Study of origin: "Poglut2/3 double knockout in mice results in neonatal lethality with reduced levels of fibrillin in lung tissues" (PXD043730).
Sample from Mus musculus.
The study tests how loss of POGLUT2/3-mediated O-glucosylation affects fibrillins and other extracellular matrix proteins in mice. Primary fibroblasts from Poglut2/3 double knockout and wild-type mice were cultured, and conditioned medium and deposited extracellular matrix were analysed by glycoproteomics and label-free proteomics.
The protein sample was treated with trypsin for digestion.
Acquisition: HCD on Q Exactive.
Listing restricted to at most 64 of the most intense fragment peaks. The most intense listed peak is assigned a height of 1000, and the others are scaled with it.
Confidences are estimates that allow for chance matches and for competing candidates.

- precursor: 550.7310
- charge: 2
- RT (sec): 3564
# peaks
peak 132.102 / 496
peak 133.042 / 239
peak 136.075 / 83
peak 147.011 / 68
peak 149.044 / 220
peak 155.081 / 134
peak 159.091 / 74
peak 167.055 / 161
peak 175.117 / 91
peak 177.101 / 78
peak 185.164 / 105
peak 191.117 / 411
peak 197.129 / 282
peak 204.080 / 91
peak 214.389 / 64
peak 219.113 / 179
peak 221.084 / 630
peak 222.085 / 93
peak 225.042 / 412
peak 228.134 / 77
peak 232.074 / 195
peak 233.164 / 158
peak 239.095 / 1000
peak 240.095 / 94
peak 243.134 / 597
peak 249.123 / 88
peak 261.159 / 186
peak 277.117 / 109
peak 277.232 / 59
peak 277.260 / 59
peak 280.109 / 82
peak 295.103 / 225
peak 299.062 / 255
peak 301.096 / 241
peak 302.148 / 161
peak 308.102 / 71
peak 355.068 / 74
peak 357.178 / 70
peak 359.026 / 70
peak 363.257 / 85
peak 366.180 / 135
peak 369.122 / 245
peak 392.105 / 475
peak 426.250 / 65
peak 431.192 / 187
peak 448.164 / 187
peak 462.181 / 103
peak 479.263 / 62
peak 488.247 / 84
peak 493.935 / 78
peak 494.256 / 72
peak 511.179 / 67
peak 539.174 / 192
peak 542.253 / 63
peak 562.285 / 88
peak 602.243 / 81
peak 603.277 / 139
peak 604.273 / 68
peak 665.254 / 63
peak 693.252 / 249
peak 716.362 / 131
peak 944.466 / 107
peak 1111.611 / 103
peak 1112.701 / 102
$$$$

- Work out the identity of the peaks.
  132.102 → y1+ +L
562.285 → y5+
232.074 → b2+ +C[Carbamidomethyl]A
392.105 → b3+ +C[Carbamidomethyl]
539.174 → b4+ +F
693.252 → b6+ +PG
243.134 → y2-H2O+
133.042 → a1+
204.080 → a2+
511.179 → a4+
665.254 → a6+
302.148 → internal FPG
431.192 → internal PGFE
462.181 → internal C[Carbamidomethyl]FPG

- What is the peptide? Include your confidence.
  1. C[Carbamidomethyl]AC[Carbamidomethyl]FPGFEL (high, 98%)

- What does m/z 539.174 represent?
  m/z 539.174 corresponds to b4+, i.e. the first 4 residues (CACF), charge 1+.

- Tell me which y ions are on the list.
  y1 and y5.